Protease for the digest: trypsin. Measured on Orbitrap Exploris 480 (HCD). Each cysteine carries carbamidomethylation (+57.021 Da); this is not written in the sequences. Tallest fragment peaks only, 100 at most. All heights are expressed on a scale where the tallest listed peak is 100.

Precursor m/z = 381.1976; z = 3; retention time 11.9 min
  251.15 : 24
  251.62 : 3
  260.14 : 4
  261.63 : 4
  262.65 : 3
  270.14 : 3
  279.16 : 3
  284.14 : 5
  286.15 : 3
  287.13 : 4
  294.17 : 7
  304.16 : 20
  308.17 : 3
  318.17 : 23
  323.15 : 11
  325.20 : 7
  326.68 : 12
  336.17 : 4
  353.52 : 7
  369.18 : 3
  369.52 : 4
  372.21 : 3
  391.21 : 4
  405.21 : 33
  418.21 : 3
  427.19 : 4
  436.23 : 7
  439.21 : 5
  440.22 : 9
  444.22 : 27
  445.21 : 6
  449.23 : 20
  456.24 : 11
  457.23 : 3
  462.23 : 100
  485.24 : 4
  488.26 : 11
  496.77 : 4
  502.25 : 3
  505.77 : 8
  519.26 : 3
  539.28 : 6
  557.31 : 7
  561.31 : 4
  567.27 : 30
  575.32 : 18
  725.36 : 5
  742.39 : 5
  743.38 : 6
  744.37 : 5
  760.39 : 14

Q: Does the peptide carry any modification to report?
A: Negative.

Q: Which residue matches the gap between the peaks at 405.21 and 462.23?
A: The interval measures 57.02 and matches glycine (G), residue mass 57.02.

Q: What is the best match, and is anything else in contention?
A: MLHGQLGTER
Estimated probability: 99%
Other possibilities: n/a

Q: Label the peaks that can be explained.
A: y4 at 462.23, y3 at 405.21, b5 at 567.27, y4-H2O at 444.22, int. LH at 251.15, y8 2+ at 449.23, y2 at 304.16, y5 at 575.32, y7 at 760.39, int. HGQ at 323.15, y8-H2O 2+ at 440.22, y9 2+ at 505.77, y5-H2O at 557.31, a5 at 539.28, b5 2+ at 284.14, b4 at 439.21, y9-H2O 2+ at 496.77, y2-NH3 at 287.13, y5-H2O 2+ at 279.16, y2-H2O at 286.15